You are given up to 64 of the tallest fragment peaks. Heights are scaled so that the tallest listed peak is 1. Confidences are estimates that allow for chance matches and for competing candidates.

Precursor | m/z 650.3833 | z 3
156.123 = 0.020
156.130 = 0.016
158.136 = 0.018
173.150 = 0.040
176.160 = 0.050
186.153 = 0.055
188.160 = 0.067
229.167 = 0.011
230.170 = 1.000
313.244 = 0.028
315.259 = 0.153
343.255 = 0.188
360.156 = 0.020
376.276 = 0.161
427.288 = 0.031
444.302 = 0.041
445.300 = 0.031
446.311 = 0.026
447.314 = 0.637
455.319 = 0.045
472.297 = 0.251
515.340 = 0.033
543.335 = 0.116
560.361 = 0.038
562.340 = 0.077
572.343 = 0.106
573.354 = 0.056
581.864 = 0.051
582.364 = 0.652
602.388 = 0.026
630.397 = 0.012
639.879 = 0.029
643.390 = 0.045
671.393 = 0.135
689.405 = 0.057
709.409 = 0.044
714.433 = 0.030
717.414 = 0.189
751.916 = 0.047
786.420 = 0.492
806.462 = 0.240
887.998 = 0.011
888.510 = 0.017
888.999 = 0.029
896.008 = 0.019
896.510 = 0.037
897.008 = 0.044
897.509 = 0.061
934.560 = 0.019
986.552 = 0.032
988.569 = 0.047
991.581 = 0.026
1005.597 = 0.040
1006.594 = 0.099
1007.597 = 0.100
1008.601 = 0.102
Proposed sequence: (tmt)-IEAQN(deam)K(tmt)PFDAK(tmt)
Assignment confidence: 0.99
Formula: C80[13C]12H148N17[15N]3O25; Theoretical neutral mass: 1948.1238 Da; Explained intensity: 78%; Precursor neutral mass: 1948.128 Da
Fragment annotation:
156.123 = 0.020 = ?
156.130 = 0.016 = ?
158.136 = 0.018 = ?
173.150 = 0.040 = ?
176.160 = 0.050 = ?
186.153 = 0.055 = ?
188.160 = 0.067 = ?
229.167 = 0.011 = ?
230.170 = 1.000 = whole tag
313.244 = 0.028 = ?
315.259 = 0.153 = a_1
343.255 = 0.188 = b_1
360.156 = 0.020 = int(PFD)
376.276 = 0.161 = y_1
427.288 = 0.031 = ?
444.302 = 0.041 = a_2
445.300 = 0.031 = ?
446.311 = 0.026 = ?
447.314 = 0.637 = y_2
455.319 = 0.045 = int(K(tmt)P)
472.297 = 0.251 = b_2
515.340 = 0.033 = a_3
543.335 = 0.116 = b_3
560.361 = 0.038 = ?
562.340 = 0.077 = y_3
572.343 = 0.106 = b_6++
573.354 = 0.056 = y_6-H2O++
581.864 = 0.051 = ?
582.364 = 0.652 = y_6++
602.388 = 0.026 = int(K(tmt)PF)
630.397 = 0.012 = ?
639.879 = 0.029 = y_7++
643.390 = 0.045 = ?
671.393 = 0.135 = b_4
689.405 = 0.057 = ?
709.409 = 0.044 = y_4
714.433 = 0.030 = ?
717.414 = 0.189 = int(N(deam)K(tmt)PF)
751.916 = 0.047 = b_9++
786.420 = 0.492 = b_5
806.462 = 0.240 = y_5
887.998 = 0.011 = ?
888.510 = 0.017 = ?
888.999 = 0.029 = ?
896.008 = 0.019 = ?
896.510 = 0.037 = ?
897.008 = 0.044 = ?
897.509 = 0.061 = ?
934.560 = 0.019 = ?
986.552 = 0.032 = ?
988.569 = 0.047 = ?
991.581 = 0.026 = ?
1005.597 = 0.040 = ?
1006.594 = 0.099 = ?
1007.597 = 0.100 = ?
1008.601 = 0.102 = ?

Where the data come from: Biological source: Mus musculus. Recorded for this sample: strain: C57BL/6 background; material: tibialis anterior muscle; health: mixed: healthy and Duchenne muscular dystrophy models; time: 80 weeks of age; multiplexed genotypes: wild type, mdx, mdx52 (3 mice each); fraction: IEF fraction 43. The protein sample was treated with trypsin for digestion. For these measurements the instrument was Q Exactive and fragmentation was done by HCD.